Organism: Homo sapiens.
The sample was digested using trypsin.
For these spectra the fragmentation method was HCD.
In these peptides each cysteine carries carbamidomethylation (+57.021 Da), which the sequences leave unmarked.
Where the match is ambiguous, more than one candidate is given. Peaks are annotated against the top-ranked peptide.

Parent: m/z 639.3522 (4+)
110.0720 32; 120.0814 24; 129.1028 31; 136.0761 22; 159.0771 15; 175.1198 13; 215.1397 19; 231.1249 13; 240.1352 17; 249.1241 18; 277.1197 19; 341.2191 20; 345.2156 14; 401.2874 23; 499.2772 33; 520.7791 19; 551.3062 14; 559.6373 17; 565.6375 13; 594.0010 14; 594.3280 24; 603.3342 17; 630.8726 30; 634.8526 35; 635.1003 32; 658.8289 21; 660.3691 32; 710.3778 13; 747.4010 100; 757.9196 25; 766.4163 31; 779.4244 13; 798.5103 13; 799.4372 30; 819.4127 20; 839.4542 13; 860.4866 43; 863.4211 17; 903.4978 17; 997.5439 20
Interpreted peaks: 110.0720 -> imm. H, 120.0814 -> imm. F, 159.0771 -> b2, 175.1198 -> y1, 215.1397 -> int(IT), 240.1352 -> b3-H2O, 249.1241 -> int(FE-CO), 277.1197 -> int(FE), 401.2874 -> y3, 499.2772 -> y9^2, 520.7791 -> b10^2, 551.3062 -> y14^3, 565.6375 -> b15^3, 603.3342 -> b16^3, 634.8526 -> p-H2O^4, 635.1003 -> p-NH3^4, 658.8289 -> b12^2, 660.3691 -> y6, 747.4010 -> y7, 757.9196 -> y13^2, 766.4163 -> y20^3, 779.4244 -> b14^2, 799.4372 -> y21^3, 860.4866 -> y8, 903.4978 -> b9, 997.5439 -> y9
Best hit: GTVSSRITTHFELKHLSSGDLLR, 99%
PTMs: none
Elemental formula: C111H184N34O35
Calculated monoisotopic mass: 2553.3663 Da
Precursor error: +5.2 ppm
Explained intensity: 72%
Bond coverage: 11 of 22
Measured neutral mass: 2553.380 Da